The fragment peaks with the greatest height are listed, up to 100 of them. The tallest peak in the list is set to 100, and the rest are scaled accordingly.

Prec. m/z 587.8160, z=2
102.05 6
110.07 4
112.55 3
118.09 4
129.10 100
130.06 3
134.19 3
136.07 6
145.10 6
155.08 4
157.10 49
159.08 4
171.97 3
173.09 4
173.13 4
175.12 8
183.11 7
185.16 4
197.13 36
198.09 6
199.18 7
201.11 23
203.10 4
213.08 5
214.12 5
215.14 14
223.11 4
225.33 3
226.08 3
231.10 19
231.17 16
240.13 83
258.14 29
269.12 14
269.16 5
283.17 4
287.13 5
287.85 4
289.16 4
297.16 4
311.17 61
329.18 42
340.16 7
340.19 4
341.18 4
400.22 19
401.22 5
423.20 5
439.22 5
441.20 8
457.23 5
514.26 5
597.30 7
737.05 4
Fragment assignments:
118.09 → y(1) +V
231.17 → y(2) +L
157.10 → b(1) +[Carbamyl]-I
258.14 → b(2) +T
329.18 → b(3) +A
400.22 → b(4) +A
514.26 → b(6) +GG
240.13 → b(2)-18
311.17 → b(3)-18
597.30 → b(7)-18
129.10 → a(1)
145.10 → internal-TA-28
155.08 → internal-TA-18
159.08 → internal-GT
173.09 → internal-TA
203.10 → internal-TE-28
213.08 → internal-TE-18
231.10 → internal-TE
287.13 → internal-AGGT
102.05 → immonium E
Peptide call: [Carbamyl]-ITAAGGTVTELV - strong, 90%
Modified residues: carbamylation on the N-terminus; Monoisotopic mass: 1173.6241 Da; Precursor mass error: -5.7 ppm; Intensity explained: 67%; From protein: Large ribosomal subunit protein uL15 (rplO, P46787); Measured neutral mass: 1173.617 Da; Residues whose order the peaks leave open: T7-E10

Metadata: Source organism: Streptomyces coelicolor A3(2). The study tests whether the antibiotic-responsive transcription factor WblC (WhiB7) changes the protein composition of ribosomes during tetracycline stress in Streptomyces coelicolor. 70S ribosome fractions from untreated wild type, tetracycline-treated wild type and tetracycline-treated ΔwblC cells were compared by label-free quantitative proteomics. Proteins were proteolysed with trypsin. Instrument used: Q Exactive. Fragmentation used: HCD.